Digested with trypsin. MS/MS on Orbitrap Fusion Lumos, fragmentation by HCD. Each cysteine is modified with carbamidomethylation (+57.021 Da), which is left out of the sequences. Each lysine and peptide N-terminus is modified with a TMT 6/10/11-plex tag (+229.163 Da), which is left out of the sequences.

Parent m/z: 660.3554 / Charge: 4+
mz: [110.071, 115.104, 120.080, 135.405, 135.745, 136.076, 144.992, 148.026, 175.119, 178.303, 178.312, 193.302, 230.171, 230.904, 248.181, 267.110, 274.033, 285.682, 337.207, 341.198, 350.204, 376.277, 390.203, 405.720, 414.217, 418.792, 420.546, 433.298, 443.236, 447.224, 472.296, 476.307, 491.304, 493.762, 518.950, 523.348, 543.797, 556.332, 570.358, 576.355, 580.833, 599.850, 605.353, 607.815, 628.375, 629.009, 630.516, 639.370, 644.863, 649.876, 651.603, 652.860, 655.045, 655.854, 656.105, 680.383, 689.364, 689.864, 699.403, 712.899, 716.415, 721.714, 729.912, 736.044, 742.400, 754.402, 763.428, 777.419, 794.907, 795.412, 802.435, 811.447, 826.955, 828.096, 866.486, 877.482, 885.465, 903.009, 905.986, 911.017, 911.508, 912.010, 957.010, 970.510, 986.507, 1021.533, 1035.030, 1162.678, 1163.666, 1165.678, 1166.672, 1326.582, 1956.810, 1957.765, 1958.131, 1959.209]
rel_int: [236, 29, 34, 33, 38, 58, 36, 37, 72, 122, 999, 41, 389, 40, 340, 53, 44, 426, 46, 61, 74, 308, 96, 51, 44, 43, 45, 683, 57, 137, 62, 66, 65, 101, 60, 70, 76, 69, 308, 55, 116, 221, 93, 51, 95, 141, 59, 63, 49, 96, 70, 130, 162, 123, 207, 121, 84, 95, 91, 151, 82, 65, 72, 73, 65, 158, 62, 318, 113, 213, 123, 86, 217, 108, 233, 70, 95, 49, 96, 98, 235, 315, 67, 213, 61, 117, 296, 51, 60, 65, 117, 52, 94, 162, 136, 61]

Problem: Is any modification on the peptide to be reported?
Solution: Modifications to report: none.

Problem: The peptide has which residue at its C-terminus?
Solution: K (lysine).

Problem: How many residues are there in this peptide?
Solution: Its length is 17 residues.

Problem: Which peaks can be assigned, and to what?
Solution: {"y1 +K": 376.277, "y2 +G": 433.298, "y3 +H": 570.358, "y3(2+)": 285.682, "y4 +E": 699.403, "y4(2+)": 350.204, "y6 +GE": 885.465, "y6(2+)": 443.236, "y7 +T": 986.507, "y7(2+)": 493.762, "y9(2+) +EV": 607.815, "y13(3+)": 629.009, "b2 +FV": 476.307, "b3 +Y": 639.370, "b4 +D": 754.402, "b5(2+) +K": 556.332, "b6(2+) +S": 599.850, "b8(2+) +PE": 712.899, "b9(2+) +E": 777.419, "b10(2+) +V": 826.955, "b11(2+) +T": 877.482, "b12(2+) +G": 905.986, "b13(2+) +E": 970.510, "b14(2+) +E": 1035.030, "b15(3+) +H": 736.044, "y4-18(2+)": 341.198, "y5-18(2+)": 405.720, "precursor-18(4+)": 655.854, "precursor-17(4+)": 656.105, "int(EH)": 267.110, "H immonium": 110.071, "F immonium": 120.080, "Y immonium": 136.076, "tag ion": 230.171}

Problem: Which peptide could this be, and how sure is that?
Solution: FVYDKSPEEVTGEEHGK (99%)